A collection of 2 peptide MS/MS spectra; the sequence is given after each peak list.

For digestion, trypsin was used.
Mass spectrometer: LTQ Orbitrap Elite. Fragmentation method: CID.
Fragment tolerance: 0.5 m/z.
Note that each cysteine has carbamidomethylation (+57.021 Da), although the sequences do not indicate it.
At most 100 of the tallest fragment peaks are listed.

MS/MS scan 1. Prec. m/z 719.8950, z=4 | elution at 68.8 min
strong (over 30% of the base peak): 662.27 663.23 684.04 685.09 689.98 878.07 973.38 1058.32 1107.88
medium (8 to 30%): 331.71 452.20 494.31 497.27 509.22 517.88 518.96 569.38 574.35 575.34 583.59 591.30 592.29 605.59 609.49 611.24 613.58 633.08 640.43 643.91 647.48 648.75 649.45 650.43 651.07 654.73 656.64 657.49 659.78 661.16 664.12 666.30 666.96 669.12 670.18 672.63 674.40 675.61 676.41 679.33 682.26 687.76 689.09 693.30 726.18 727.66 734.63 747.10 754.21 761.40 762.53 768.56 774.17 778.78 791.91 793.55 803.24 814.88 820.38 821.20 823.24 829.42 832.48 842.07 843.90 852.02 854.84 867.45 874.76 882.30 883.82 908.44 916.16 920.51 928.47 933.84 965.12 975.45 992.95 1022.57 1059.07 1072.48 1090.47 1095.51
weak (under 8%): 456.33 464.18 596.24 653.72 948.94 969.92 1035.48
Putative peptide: DKSGPLQPGVDIIEGPVKNVAVPLYNR via the M+1 peak
Chance of being right: 98%
Close rivals: n/a
Elemental formula: C129H211N35O39; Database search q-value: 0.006
Labelled peaks: {"y3+": 452.20, "y5+": 662.27, "y5+ isotope": 663.23, "y19+++": 685.09, "y6+": 761.40, "y7+": 832.48, "b17++": 852.02, "b18++": 916.16, "y17++": 948.94, "b19++": 973.38, "b20++": 1022.57, "b21++": 1058.32, "b22++": 1107.88}

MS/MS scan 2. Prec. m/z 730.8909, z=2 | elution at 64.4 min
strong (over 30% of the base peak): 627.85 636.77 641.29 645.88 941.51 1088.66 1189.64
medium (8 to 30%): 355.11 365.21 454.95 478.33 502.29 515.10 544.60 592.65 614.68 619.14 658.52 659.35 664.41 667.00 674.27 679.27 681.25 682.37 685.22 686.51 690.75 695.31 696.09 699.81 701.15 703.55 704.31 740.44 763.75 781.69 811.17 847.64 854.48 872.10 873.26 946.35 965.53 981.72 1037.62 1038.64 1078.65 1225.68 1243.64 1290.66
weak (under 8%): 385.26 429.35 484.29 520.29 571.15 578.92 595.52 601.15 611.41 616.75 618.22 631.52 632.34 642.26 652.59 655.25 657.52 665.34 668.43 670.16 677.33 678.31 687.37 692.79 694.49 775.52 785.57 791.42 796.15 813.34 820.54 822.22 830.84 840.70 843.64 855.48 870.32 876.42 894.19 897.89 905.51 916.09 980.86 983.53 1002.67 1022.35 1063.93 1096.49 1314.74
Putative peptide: AVTTFSNVYLFAK
Chance of being right: 99%
Close rivals: n/a
Elemental formula: C70H105N15O19; Precursor error: -2.6 ppm
Labelled peaks: {"b4-H2O+": 355.11, "y3+": 365.21, "y4+": 478.33, "b5-H2O+": 502.29, "b5+": 520.29, "y5+": 641.29, "y5+ isotope": 642.26, "y11++": 645.88, "y6+": 740.44, "b8+": 820.54, "y7+": 854.48, "y7+ isotope": 855.48, "y8+": 941.51, "b9-H2O+": 965.53, "b9+": 983.53, "b10-H2O+": 1078.65, "y9+": 1088.66, "b10+": 1096.49, "y10+": 1189.64, "b11-H2O+": 1225.68, "b11+": 1243.64, "y11+": 1290.66, "b12+": 1314.74}